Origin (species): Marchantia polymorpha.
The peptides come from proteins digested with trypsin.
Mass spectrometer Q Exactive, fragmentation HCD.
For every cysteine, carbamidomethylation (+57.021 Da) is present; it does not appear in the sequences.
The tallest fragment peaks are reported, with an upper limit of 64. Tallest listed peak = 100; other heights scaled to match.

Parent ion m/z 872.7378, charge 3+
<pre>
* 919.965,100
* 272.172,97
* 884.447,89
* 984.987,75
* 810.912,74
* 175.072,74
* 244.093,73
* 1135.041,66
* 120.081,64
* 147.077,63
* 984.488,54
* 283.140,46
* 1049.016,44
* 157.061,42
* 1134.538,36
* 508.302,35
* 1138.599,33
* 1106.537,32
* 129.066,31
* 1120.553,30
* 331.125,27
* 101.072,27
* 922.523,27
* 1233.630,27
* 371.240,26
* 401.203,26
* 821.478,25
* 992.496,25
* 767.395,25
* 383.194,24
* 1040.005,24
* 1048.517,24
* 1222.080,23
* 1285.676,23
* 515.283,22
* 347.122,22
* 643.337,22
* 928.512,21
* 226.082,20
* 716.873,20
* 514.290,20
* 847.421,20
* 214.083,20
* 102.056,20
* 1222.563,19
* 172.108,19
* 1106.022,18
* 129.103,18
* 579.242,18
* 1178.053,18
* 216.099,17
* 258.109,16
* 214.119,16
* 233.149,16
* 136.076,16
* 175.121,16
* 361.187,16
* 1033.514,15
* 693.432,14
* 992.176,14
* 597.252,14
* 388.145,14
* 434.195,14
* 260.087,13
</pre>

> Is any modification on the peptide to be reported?
No modification to report.

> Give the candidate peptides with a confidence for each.
* SSSSGDQEAFSTFFSETGAGKHVPR, confident, 99%

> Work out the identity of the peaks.
- y17++, 919.965
- y2, 272.172
- y16++, 884.447
- y18++ isotope, 984.987
- y15++, 810.912
- b2, 175.072
- b3-H2O, 244.093
- y21++ isotope, 1135.041
- imm(F), 120.081
- a2, 147.077
- y18++, 984.488
- y19++ isotope, 1049.016
- b2-H2O, 157.061
- y21++, 1134.538
- y4, 508.302
- y11, 1138.599
- internal GA, 129.066
- b4-H2O, 331.125
- imm(Q), 101.072
- y9, 922.523
- y3, 371.240
- y8, 821.478
- y14++, 767.395
- y19-NH3++, 1040.005
- y19++, 1048.517
- y12, 1285.676
- internal SSGD, 347.122
- y12++, 643.337
- y13++, 716.873
- imm(E), 102.056
- y20++, 1106.022
- y22++, 1178.053
- internal QE, 258.109
- y1, 175.121
- b5-H2O, 388.145
- internal SGD, 260.087

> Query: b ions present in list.
b2.